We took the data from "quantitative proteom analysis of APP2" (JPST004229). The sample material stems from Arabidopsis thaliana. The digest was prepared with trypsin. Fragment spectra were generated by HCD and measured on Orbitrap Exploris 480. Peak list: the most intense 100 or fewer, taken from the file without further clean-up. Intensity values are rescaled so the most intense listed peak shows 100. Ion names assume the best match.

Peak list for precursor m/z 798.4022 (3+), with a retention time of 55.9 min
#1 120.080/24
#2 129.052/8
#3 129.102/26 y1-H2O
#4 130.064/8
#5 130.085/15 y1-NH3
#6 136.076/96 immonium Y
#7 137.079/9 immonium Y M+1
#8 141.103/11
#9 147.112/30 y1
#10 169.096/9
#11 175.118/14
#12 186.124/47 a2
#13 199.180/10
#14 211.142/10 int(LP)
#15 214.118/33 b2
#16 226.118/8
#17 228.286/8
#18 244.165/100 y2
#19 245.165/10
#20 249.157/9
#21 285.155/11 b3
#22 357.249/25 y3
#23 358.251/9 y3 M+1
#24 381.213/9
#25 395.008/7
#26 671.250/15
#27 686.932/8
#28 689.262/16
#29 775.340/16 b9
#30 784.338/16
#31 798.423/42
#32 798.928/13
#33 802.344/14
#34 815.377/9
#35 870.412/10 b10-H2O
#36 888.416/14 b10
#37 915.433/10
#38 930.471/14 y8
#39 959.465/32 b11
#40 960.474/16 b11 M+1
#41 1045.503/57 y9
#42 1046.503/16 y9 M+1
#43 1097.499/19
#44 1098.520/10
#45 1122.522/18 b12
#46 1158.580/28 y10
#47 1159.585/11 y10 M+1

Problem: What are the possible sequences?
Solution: NVAAGM[+15.9949]TGGLAYLLDEDDTLLPK (confident, 99%)

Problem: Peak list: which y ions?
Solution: y1, y2, y3, y8, y9 and y10.